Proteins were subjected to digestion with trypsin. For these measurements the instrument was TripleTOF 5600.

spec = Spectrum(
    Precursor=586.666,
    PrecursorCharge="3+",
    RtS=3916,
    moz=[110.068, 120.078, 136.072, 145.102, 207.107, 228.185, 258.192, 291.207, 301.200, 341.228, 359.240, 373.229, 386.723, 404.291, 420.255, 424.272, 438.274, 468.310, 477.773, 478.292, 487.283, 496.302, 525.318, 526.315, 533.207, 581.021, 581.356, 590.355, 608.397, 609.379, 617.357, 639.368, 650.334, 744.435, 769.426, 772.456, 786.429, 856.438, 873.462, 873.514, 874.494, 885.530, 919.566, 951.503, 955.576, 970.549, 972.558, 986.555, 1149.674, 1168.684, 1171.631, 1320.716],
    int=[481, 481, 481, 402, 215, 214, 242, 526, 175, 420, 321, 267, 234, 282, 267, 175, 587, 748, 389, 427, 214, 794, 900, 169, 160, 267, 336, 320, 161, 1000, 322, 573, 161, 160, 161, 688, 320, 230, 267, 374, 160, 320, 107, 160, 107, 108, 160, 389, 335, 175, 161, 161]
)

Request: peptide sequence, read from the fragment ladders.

Precursor: m/z 586.666; charge: 3+; neutral mass: 1756.976 Da.

y-ion series, C-terminus onward, starting at 19.018 (water plus a proton):
y? 525.318: +506.300 = an unresolved gap
y? 639.368: +114.050 = N
y? 786.429: +147.061 = F
y? 873.462: +87.033 = S
y? 986.555: +113.093 = L/I
The whole peptide (MH+) lies 771.43 above the last y ion, matching an unresolved gap

b ions read from the N-terminal end; the starting point is a proton (1.007):
b1 258.192: +257.185 = L/I with the terminal +144.10
b2 359.240: +101.048 = T
b3 496.302: +137.062 = H
b4 609.379: +113.077 = L/I
b5 772.456: +163.077 = Y
b6 885.530: +113.074 = L/I
b7 972.558: +87.028 = S
b? 1320.716: +348.158 = an unresolved gap
Delta mass, final b ion to full peptide (MH+ minus water): 419.26 = a mass that would fit F + K(+144.10)

Joining the ladders at b 1320.716 and y 525.318: 87.04 = S

Together the steps give [iTRAQ4plex]-LTHLYLSFNS[gap 419.26], with each open stretch written as its mass. Mass does not tell L from I, so L stands for either.

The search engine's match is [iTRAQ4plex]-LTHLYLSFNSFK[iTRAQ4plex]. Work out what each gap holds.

419.26 = FK[iTRAQ4plex] (calculated 419.265)
Total: 1756.976 Da calculated, 1756.976 Da from the precursor.

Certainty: secure, 99%
What each peak is: 120.078 imm. F | 258.192 b1 | 341.228 b2-18 | 359.240 b2 | 386.723 b5^2 | 468.310 a3 | 477.773 b7-18^2 | 478.292 b3-18 | 496.302 b3 | 525.318 y3 | 609.379 b4 | 639.368 y4 | 772.456 b5 | 786.429 y5 | 856.438 y6-17 | 873.462 y6 | 885.530 b6 | 972.558 b7 | 986.555 y7 | 1320.716 b10